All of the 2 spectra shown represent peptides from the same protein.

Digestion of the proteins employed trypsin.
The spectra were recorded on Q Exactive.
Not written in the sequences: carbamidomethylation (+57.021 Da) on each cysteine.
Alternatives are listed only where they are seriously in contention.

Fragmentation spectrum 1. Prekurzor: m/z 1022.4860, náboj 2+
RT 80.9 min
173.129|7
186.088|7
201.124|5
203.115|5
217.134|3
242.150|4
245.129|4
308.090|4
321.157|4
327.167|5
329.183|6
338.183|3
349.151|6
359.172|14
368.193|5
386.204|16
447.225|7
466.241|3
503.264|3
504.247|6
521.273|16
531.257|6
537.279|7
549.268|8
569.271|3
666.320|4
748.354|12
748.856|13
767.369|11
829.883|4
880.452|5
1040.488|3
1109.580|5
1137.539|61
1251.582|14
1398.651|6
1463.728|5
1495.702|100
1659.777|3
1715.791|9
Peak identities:
y2 +YR 338.18
y3 +Q 466.24
y4 +A 537.28
y5 +E 666.32
y6 +T 767.37
y7 +L 880.45
y8 +C 1040.49
y9 +P 1137.54
y9 2+ 569.27
y10 +N 1251.58
y11 +F 1398.65
y12 +P 1495.70
y12 2+ 748.35
y13 2+ +Y 829.88
y14 +G 1715.79
b2 +SL 201.12
b3 +Q 329.18
b4 +G 386.20
b5 +Y 549.27
y2-NH3 321.16
b4-H2O 368.19
b5-H2O 531.26
a2 173.13
a5 521.27
internal-QG 186.09
internal-PF-CO 217.13
internal-LQ 242.15
internal-PF 245.13
internal-QGY 349.15
internal-PFN 359.17
y12 2+ 13C 748.86
Assignment: SLQGYPFNPCLTEAQYR
Probability correct: 99%

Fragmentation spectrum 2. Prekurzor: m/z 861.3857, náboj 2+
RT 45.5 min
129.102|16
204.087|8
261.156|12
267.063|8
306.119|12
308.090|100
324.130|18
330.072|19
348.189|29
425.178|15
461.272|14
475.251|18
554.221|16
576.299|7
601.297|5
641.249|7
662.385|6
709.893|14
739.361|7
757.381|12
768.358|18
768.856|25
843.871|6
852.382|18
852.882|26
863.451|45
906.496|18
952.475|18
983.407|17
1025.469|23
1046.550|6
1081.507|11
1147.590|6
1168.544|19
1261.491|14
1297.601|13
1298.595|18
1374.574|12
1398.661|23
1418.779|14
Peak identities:
y2 +NK 261.16
y3 +S 348.19
y4 +I 461.27
y5 +D 576.30
y6 +Y 739.36
y9 +GGV 952.48
y10 +E 1081.51
y11 +S 1168.54
y12 +E 1297.60
y14 2+ +HT 768.36
b3 +GEH 324.13
b4 +T 425.18
b5 +E 554.22
b6 +S 641.25
b10 983.41
b12 +YD 1261.49
b13 +I 1374.57
y1-H2O 129.10
b3-H2O 306.12
prec-H2O 2+ 852.38
prec-NH3 2+ 852.88
y14 2+ 13C 768.86
y12 13C 1298.60
Assignment: GEHTESEGGVYDISNK
Probability correct: 99%

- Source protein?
  Arginine kinase (A0A4D5RY41, Ixodes scapularis).

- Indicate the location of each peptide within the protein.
  SLQGYPFNPCLTEAQYR (130-146), GEHTESEGGVYDISNK (313-328).

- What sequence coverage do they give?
  9%, that is 33 of 356 residues.